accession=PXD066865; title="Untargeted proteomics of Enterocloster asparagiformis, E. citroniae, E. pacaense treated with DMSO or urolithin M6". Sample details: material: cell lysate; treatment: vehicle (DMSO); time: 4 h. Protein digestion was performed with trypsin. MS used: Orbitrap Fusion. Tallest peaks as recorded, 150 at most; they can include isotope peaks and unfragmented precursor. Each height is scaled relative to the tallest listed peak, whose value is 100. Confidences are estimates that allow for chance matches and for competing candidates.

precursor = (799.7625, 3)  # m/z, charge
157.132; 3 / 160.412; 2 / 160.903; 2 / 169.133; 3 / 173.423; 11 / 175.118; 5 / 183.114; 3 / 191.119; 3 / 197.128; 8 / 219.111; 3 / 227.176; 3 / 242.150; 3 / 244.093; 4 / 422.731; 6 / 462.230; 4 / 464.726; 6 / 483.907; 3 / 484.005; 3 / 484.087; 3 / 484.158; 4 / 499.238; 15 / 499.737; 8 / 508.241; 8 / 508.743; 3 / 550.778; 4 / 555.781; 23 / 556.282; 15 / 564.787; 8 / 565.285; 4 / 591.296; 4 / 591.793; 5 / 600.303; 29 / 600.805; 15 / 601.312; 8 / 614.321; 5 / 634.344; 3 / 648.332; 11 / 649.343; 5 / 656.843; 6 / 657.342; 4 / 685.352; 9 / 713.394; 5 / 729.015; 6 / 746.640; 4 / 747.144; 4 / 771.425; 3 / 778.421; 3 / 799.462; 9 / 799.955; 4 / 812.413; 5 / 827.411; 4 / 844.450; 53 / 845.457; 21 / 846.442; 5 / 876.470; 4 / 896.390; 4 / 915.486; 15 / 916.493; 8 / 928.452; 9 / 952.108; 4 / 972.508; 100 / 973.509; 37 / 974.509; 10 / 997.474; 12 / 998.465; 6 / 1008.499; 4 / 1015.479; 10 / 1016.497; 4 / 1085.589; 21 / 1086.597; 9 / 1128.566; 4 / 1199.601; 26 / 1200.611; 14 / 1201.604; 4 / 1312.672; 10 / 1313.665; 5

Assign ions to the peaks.
175.118: y1 +R
462.230: y4 +EAS
648.332: y6 +SV
844.450: y8 +PV
422.731: y8(2+)
915.486: y9 +A
972.508: y10 +G
1085.589: y11 +L
614.321: b5
685.352: b6 +A
928.452: b8 +NE
464.726: b8(2+)
1015.479: b9 +S
508.241: b9(2+)
1128.566: b10 +L
564.787: b10(2+)
1199.601: b11 +A
600.303: b11(2+)
1312.672: b12 +L
656.843: b12(2+)
713.394: b13(2+) +L
827.411: y8-17
997.474: b9-18
998.465: b9-17
499.238: b9-18(2+)
555.781: b10-18(2+)
591.296: b11-18(2+)
591.793: b11-17(2+)
169.133: int PV-28
197.128: int PV
227.176: int LL
242.150: int LGA
244.093: int QD
499.737: b9-18(2+) M+1
508.743: b9(2+) M+1
556.282: b10-18(2+) M+1
565.285: b10(2+) M+1
600.805: b11(2+) M+1
601.312: b11(2+) M+2
657.342: b12(2+) M+1
845.457: y8 M+1
916.493: y9 M+1
973.509: y10 M+1
974.509: y10 M+2
1086.597: y11 M+1
1200.611: b11 M+1
1313.665: b12 M+1

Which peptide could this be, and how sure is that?
RTQDLANESLALLGAPVSVEASR (0.99)

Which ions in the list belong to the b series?
b5, b6, b8, b9, b10, b11, b12 and b13.

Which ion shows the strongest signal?
The annotation at m/z 972.508 is y10, which stands for the last 10 residues (GAPVSVEASR), charge 1+.

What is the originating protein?
D-cysteine desulfhydrase family pyridoxal phosphate-dependent enzyme (ABID13_000676, A0A3E2VJY1, Enterocloster citroniae), residues 248 to 270.